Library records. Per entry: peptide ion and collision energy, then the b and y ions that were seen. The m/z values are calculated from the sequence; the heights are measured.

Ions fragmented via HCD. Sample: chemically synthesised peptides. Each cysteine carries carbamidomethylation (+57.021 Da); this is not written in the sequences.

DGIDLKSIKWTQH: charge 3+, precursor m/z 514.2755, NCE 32
156.08 / 100 (y(1)+)
514.29 / 87 (y(8)++)
628.34 / 63 (y(10)++)
571.26 / 23 (y(4)+)
570.83 / 22 (y(9)++)
713.40 / 17 (y(12)++)
899.47 / 15 (y(7)+)
699.36 / 14 (y(5)+)
385.18 / 14 (y(3)+)
684.89 / 12 (y(11)++)
629.35 / 11 (b(11)++)
286.13 / 10 (y(4)++)
286.14 / 10 (b(3)+)
401.17 / 9 (b(4)+)
173.06 / 9 (b(2)+)
729.38 / 6 (b(7)+)
350.18 / 6 (y(5)++)
842.46 / 5 (b(8)+)
284.14 / 4 (y(2)+)
450.24 / 4 (y(7)++)
812.44 / 4 (y(6)+)

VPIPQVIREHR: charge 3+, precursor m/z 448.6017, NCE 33
517.80 / 100 (y(8)++)
622.86 / 25 (y(10)++)
574.34 / 14 (y(9)++)
175.12 / 13 (y(1)+)
312.18 / 8 (y(2)+)
197.13 / 6 (b(2)+)
469.27 / 3 (y(7)++)
405.24 / 1 (y(6)++)
1034.59 / 1 (y(8)+)
441.22 / 1 (y(3)+)
310.21 / 1 (b(3)+)
710.41 / 1 (y(5)+)
809.47 / 1 (y(6)+)
355.71 / 1 (y(5)++)

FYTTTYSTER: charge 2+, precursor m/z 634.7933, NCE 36
958.45 / 100 (y(8)+)
857.40 / 50 (y(7)+)
756.35 / 38 (y(6)+)
655.30 / 30 (y(5)+)
492.24 / 25 (y(4)+)
175.12 / 18 (y(1)+)
311.14 / 17 (b(2)+)
1121.51 / 11 (y(9)+)
412.19 / 5 (b(3)+)
405.21 / 5 (y(3)+)
304.16 / 3 (y(2)+)

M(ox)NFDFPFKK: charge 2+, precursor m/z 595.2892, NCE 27
928.49 / 100 (y(7)+)
519.33 / 95 (y(4)+)
262.09 / 92 (b(2)+)
666.40 / 91 (y(5)+)
781.42 / 87 (y(6)+)
524.18 / 56 (b(4)+)
147.11 / 50 (y(1)+)
409.15 / 43 (b(3)+)
1042.54 / 35 (y(8)+)
275.21 / 28 (y(2)+)
671.25 / 25 (b(5)+)
915.37 / 9 (b(7)+)
422.28 / 9 (y(3)+)
464.75 / 7 (y(7)++)
521.77 / 6 (y(8)++)
768.30 / 4 (b(6)+)

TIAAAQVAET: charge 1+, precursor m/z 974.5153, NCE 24
655.38 / 100 (b(7)+)
556.31 / 54 (b(6)+)
855.46 / 44 (b(9)+)
726.41 / 38 (b(8)+)
547.27 / 23 (y(5)+)
428.25 / 18 (b(5)+)
357.21 / 15 (b(4)+)
760.38 / 8 (y(8)+)
618.31 / 8 (y(6)+)
286.18 / 7 (b(3)+)
689.35 / 6 (y(7)+)
419.21 / 3 (y(4)+)
215.14 / 2 (b(2)+)
320.15 / 1 (y(3)+)